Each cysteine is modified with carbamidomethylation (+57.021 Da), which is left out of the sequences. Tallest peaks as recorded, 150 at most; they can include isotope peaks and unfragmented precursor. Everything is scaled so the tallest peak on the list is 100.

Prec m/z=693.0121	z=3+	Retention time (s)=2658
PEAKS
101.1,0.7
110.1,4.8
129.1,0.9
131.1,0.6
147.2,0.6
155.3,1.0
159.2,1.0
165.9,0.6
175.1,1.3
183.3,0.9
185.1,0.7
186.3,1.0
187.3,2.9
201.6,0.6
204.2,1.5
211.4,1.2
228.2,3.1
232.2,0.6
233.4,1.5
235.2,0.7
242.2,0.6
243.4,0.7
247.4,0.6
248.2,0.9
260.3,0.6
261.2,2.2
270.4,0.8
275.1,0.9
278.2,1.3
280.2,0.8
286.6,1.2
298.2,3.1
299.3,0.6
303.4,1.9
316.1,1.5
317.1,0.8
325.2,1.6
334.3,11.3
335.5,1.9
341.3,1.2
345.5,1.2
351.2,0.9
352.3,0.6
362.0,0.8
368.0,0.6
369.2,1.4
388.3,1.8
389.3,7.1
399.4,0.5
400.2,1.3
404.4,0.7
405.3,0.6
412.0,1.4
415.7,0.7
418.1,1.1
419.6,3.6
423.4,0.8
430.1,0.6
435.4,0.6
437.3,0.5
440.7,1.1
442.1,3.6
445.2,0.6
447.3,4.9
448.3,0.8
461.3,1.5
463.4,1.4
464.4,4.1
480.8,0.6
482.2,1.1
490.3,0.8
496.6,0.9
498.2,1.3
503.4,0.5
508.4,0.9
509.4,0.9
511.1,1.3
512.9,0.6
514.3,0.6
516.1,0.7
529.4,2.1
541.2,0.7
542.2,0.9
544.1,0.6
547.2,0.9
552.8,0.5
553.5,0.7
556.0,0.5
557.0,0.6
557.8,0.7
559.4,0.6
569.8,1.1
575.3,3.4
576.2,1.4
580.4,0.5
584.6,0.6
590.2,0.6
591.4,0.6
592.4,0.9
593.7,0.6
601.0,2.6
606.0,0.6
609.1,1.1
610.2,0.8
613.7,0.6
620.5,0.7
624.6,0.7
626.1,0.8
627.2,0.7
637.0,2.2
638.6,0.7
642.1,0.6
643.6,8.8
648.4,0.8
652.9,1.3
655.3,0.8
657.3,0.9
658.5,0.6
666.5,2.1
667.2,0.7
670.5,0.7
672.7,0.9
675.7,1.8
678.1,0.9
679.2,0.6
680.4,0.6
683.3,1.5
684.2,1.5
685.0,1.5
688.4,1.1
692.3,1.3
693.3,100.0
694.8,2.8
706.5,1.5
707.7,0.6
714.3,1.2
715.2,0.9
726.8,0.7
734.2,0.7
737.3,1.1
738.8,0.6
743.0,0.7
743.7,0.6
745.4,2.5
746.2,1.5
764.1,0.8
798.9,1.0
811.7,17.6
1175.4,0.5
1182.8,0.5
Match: HCALALANCALHGGQTVQR
Confidence: 0.99
Mods: only the fixed ones
Formula: C85H141N31O26S2
Precursor error: +1.9 ppm
Explained intensity: 6%
Cleavages seen: 5 of 18
Protein match: NAD(+) hydrolase SARM1 (Sarm1, Q6PDS3)
Location: 225-243
Species: Mus musculus
Measured neutral mass: 2076.014 Da
Residues whose order the peaks leave open: H1-C2, A3-L6, A7-H12, G13-Q15, T16-V17, Q18-R19
Fragment ions: immonium H (110.1), b2+ (298.2), y2+ (303.4), y4+ (503.4), b6+ (666.5), y13++ (706.5), y7+ (745.4), y7+ iso1 (746.2)

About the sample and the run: The study's record names Homo sapiens and Mus musculus. Sample details: genotype: Abca4-/-Rdh8-/- double knockout; material: retina. Cleaved with trypsin. The spectra come from Orbitrap Fusion Lumos, and fragmentation was by HCD. Fragment tolerance: 0.5 m/z.